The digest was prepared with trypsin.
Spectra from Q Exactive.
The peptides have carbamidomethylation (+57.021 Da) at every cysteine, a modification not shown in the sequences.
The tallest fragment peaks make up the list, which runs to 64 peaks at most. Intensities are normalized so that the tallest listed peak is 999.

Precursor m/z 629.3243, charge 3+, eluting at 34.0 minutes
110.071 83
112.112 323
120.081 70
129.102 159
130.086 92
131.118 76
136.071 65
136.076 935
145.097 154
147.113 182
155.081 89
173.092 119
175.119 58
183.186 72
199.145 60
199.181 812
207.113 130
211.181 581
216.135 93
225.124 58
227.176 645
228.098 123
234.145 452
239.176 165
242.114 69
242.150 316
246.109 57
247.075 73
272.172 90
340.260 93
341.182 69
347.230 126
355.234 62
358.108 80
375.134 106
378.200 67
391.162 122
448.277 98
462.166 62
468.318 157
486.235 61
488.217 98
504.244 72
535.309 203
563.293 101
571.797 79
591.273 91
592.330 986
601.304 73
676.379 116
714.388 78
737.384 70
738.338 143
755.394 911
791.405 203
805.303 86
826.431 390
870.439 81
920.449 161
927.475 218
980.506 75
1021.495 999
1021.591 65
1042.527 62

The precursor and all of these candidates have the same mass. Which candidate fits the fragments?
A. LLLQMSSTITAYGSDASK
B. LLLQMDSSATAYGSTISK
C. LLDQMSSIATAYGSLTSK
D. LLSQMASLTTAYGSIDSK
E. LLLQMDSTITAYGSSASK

Option B.

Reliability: secure
Peak annotations:
ion	m/z
y1-H2O	129.102
y1-NH3	130.086
Imm-Y	136.076
int AT-CO	145.097
y1	147.113
int AT-H2O	155.081
int AT	173.092
a2	199.181
y2-H2O	216.135
b2	227.176
int SSA-H2O	228.098
y2	234.145
int LQ	242.150
int SSA	246.109
int MD	247.075
b3	340.260
y3	347.230
int LLQ	355.234
int QMD	375.134
y7^2	378.200
y4	448.277
int QMDS	462.166
b4	468.318
int LQMD	488.217
y5	535.309
y6	592.330
b6	714.388
y7-H2O	737.384
y7	755.394
y8	826.431
b8-H2O	870.439
y9	927.475
y10-H2O	980.506
b10-H2O	1042.527